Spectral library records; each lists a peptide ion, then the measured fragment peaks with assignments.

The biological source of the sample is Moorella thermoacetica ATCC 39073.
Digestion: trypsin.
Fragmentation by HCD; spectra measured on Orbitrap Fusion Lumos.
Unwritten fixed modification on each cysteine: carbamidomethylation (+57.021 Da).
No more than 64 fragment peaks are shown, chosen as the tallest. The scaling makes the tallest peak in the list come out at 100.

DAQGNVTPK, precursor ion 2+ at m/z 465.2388
110.072 72,
129.102 50 (y1-H2O),
130.087 16 (y1-NH3),
136.076 17,
141.066 15,
147.113 26 (y1),
158.093 8,
159.077 81 (a2),
169.061 6 (b2-H2O),
175.119 40,
178.236 7,
178.256 9,
182.129 19,
183.113 24,
186.088 14,
186.124 7,
187.071 30 (b2),
200.139 11,
201.124 6,
204.098 11,
204.134 15,
212.118 7,
226.119 6,
226.156 17 (y2-H2O),
235.145 9,
244.166 100 (y2),
249.099 7,
253.130 6,
257.140 24,
271.141 8 (internal-GNV),
283.104 14,
285.133 18,
289.162 9,
301.188 9,
315.131 8 (b3),
317.194 6,
337.152 7,
345.214 29 (y3),
354.177 14,
355.163 7,
363.202 13 (y7-H2O++),
372.188 10,
388.230 11,
430.278 10,
436.745 9,
446.234 7,
456.241 12,
483.221 10,
517.277 11,
559.321 7,
575.276 8,
615.346 47 (y6),
628.304 7,
630.357 17,
645.332 7,
646.315 53,
678.358 8,
685.320 8,
702.353 48,
726.377 20 (y7-NH3),
743.403 14 (y7),
745.383 10,
793.385 56,
802.407 42
Match confidence: 99%